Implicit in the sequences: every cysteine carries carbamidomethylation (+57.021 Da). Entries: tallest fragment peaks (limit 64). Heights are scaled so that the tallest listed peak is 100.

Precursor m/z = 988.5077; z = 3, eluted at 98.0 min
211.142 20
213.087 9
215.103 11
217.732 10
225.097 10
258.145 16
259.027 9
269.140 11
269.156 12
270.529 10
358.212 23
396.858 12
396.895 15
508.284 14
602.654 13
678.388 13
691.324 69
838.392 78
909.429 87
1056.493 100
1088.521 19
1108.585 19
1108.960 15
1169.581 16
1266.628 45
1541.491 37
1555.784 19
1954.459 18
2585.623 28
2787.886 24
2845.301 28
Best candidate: VDGGTGVILSAHVSLGSFPIFAFGTEEQK
Confidence in the match: high
Modifications: none | Elemental formula: C135H207N33O42 | Error: -2.1 ppm | Protein match: Cyclohex-1-ene-1-carbonyl-CoA dehydrogenase (FUT82_13575, A0A0B7GZ80) | Position in protein: 79-107 | Precursor neutral mass: 2962.501 Da | Residues the ladder does not order: V1-D2, G3-F18, G24-K29
Annotation: 691.324 y6, 838.392 y7, 909.429 y8, 1056.493 y9, 1169.581 y10, 1266.628 y11, 215.103 b2, 258.145 y2-17, 211.142 int. PI, 358.212 int. FPI

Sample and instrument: Recorded for this sample: organism: Treponema phagedenis; material: cell pellet. The digesting enzyme was trypsin. Run on Q Exactive.